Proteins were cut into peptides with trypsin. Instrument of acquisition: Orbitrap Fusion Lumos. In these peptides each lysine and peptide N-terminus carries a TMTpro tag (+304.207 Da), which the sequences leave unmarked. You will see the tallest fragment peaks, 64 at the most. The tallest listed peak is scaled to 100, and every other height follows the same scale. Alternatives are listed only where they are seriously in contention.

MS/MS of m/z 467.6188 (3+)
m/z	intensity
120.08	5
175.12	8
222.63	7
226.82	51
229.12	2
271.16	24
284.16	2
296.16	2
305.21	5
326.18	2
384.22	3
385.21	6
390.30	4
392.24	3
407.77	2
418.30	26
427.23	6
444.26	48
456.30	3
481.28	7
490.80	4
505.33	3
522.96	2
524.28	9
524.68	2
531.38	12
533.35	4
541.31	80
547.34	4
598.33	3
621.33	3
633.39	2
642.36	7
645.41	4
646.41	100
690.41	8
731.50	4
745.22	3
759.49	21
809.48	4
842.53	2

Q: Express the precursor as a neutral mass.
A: Subtract 1.00728 from the m/z and multiply the result by 3: 1399.835 Da.

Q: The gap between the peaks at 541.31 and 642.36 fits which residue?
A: The step is 101.05; threonine (T) has residue mass 101.05 and matches it.

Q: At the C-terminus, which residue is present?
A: It is arginine (R).

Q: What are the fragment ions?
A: 175.12 y1 | 444.26 y4 | 222.63 y4 2+ | 541.31 y5 | 271.16 y5 2+ | 642.36 y6 | 418.30 b1 | 531.38 b2 | 646.41 b3 | 759.49 b4 | 427.23 y4-NH3 | 524.28 y5-NH3 | 842.53 b5-H2O | 390.30 a1 | 731.50 a4 | 229.12 int. LD | 296.16 int. TPP | 305.21 tag ion

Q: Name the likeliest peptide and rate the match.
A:
* LLDLTPPTAR: 99%

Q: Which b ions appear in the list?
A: b1, b2, b3 and b4.

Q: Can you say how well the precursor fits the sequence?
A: m/z calculated: 467.6193. Resulting error: -1.0 ppm.

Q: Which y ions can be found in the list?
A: y1, y4, y5 and y6.